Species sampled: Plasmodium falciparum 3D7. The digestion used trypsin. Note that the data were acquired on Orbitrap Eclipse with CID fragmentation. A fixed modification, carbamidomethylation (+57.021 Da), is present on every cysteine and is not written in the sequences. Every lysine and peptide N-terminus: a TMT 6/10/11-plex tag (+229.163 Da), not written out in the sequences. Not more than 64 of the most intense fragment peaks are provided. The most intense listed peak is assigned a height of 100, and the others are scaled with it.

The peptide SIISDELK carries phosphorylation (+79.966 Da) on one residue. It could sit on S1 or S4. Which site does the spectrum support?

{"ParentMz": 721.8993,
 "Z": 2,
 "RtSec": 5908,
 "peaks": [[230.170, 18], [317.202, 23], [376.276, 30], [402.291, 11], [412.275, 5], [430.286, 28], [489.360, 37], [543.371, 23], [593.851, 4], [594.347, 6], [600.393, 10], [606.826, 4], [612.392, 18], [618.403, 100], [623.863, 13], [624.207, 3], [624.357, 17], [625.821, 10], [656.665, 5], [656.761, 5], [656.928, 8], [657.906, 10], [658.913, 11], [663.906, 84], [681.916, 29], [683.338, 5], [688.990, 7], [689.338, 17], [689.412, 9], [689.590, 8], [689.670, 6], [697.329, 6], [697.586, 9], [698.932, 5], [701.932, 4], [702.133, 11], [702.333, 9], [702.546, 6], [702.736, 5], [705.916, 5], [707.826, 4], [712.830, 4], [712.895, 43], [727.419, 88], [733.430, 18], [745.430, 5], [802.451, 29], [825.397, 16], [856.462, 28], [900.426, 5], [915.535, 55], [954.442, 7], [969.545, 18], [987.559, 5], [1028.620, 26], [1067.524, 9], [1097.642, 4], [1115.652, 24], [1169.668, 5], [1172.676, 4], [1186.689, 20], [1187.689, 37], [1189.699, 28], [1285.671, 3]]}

The evidence from b1 at 317.202, b2 at 430.286 and b3 at 543.371 fits S4 and not S1. The residue carrying it is S4: SIIS(+79.97)DELK.

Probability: 0.99
What each peak is: 376.28 = y1 +K | 489.36 = y2 +L | 618.40 = y3 +E | 733.43 = y4 +D | 900.43 = y5 +S(+79.97) | 317.20 = b1 +S | 430.29 = b2 +I | 543.37 = b3 +I | 825.40 = b5 +S(+79.97)D | 954.44 = b6 +E | 1067.52 = b7 +L | 600.39 = y3-H2O | 802.45 = y5-H3PO4 | 915.54 = y6-H3PO4 | 1028.62 = y7-H3PO4 | 412.28 = b2-H2O | 612.39 = b4-H3PO4 | 727.42 = b5-H3PO4 | 856.46 = b6-H3PO4 | 969.55 = b7-H3PO4 | 402.29 = a2 | 712.90 = precursor-H2O²⁺ | 230.17 = tag ion